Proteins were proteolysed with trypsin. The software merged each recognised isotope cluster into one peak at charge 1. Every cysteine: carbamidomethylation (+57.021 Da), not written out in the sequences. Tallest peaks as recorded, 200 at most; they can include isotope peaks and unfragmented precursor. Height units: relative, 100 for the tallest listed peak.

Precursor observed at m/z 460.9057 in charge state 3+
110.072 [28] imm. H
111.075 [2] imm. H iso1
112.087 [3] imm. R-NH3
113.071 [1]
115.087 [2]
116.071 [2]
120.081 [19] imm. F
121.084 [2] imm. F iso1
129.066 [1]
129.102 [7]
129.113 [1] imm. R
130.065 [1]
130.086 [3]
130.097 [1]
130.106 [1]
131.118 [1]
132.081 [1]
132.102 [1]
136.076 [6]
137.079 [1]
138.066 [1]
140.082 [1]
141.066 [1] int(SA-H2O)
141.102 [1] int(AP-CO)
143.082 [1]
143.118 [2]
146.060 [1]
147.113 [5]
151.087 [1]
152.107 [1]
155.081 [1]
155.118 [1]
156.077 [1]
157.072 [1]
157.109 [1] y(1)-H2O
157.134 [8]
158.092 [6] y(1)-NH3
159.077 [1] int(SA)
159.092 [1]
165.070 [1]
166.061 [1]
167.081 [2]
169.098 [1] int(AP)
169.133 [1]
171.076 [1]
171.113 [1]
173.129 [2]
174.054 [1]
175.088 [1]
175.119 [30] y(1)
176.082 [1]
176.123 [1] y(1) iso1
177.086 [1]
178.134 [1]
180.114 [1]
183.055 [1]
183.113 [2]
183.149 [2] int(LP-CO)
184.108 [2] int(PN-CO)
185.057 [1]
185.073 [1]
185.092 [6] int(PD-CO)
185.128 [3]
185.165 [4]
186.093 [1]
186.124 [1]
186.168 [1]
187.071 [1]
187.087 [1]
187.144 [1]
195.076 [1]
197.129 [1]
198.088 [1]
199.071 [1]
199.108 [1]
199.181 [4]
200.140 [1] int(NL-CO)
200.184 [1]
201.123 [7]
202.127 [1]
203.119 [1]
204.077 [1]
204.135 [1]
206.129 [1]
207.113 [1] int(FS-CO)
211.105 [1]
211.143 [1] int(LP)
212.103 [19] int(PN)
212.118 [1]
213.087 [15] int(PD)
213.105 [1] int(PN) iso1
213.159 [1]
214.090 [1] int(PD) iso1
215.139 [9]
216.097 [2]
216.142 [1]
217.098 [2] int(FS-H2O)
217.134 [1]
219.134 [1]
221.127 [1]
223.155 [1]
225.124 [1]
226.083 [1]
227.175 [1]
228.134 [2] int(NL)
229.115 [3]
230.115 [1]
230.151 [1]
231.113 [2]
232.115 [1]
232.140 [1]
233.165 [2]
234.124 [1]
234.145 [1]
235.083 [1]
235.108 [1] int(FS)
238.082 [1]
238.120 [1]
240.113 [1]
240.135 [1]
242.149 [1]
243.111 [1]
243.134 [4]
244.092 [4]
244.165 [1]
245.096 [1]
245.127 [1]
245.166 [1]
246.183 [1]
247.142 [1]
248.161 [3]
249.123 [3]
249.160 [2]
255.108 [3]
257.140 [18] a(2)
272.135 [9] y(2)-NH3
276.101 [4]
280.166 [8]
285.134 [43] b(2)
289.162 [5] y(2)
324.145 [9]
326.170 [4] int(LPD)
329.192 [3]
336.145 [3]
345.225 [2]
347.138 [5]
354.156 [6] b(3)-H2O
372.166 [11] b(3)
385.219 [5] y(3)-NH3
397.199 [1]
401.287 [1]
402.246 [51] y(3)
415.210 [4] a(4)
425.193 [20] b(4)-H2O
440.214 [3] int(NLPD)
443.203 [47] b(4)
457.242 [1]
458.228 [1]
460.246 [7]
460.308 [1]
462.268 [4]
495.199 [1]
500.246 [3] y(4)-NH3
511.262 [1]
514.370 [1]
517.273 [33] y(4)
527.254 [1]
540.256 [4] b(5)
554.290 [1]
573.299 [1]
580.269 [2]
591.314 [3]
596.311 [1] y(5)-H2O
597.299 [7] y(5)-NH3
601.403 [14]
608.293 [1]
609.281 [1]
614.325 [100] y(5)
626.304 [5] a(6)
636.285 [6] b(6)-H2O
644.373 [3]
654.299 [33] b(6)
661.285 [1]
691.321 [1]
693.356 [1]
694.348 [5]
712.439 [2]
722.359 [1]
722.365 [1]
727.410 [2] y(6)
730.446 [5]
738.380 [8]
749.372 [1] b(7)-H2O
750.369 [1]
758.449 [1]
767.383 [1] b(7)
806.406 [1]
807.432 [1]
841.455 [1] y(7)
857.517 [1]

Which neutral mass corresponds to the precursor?
Neutral mass: 1379.695 Da; formula: (m/z − 1.00728) × 3.

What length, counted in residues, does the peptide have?
Length: 12 residues.

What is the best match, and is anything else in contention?
1. HFSAPNLPDLNR 0.99